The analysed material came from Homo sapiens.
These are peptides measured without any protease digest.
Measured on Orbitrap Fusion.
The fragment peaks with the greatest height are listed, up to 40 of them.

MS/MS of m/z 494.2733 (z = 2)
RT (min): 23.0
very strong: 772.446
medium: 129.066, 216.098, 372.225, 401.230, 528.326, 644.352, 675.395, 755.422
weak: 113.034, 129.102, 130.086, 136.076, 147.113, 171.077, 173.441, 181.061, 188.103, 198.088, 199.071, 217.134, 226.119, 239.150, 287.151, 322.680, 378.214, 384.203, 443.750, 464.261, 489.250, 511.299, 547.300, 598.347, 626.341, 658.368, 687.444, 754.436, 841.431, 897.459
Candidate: TNPFRPQK
ID confidence: 99%
Modified residues: none | Formula: C44H70N14O12 | Cleavages seen: 6 of 7 | Neutral mass: 986.532 Da | Order taken from the database: P6-Q7
Annotated peaks: y(1) (147.113), y(3) (372.225), y(4) (528.326), y(5) (675.395), y(6) (772.446), y(7)^2 (443.750), b(2) (216.098), b(7) (841.431), y(1)-18 (129.102), y(1)-17 (130.086), y(4)-17 (511.299), y(5)-17 (658.368), y(6)-17 (755.422), y(6)-17^2 (378.214), b(2)-18 (198.088), b(2)-17 (199.071), a(2) (188.103), internal-PQ (226.119), internal-PFR (401.230), internal-PFRPQ (626.341)